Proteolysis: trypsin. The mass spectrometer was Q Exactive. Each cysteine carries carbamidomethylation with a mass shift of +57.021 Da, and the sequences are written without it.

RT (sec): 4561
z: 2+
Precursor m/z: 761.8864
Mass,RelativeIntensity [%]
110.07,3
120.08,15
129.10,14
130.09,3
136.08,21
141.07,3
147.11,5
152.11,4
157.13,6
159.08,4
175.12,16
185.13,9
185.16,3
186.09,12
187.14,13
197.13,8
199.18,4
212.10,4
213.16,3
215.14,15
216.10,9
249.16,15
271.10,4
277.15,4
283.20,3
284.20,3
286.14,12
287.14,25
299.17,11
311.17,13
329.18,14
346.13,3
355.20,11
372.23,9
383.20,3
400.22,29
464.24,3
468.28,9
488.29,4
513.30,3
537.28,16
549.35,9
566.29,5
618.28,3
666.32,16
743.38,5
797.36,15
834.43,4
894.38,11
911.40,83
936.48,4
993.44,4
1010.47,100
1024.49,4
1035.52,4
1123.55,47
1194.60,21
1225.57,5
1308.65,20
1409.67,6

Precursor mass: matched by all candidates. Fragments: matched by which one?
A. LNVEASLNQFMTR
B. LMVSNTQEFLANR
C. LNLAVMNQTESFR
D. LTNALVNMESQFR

The answer is LTNALVNMESQFR, option D. Looking at matched b and y ions, we get 2 for A, 2 for B, 2 for C and 14 for D.

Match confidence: high
Explained peaks: 175.12 is y1, 537.28 is y4, 666.32 is y5, 797.36 is y6, 911.40 is y7, 1010.47 is y8, 1123.55 is y9, 1194.60 is y10, 1308.65 is y11, 1409.67 is y12, 215.14 is b2, 329.18 is b3, 400.22 is b4, 513.30 is b5, 894.38 is y7-NH3, 993.44 is y8-NH3, 197.13 is b2-H2O, 311.17 is b3-H2O, 383.20 is b4-NH3, 187.14 is a2, 372.23 is a4, 157.13 is internal-AL-CO, 185.13 is internal-AL, 185.16 is internal-LV-CO, 186.09 is internal-NA, 213.16 is internal-LV, 216.10 is internal-TN, 284.20 is internal-ALV, 287.14 is internal-TNA, 299.17 is internal-NAL, 120.08 is imm. F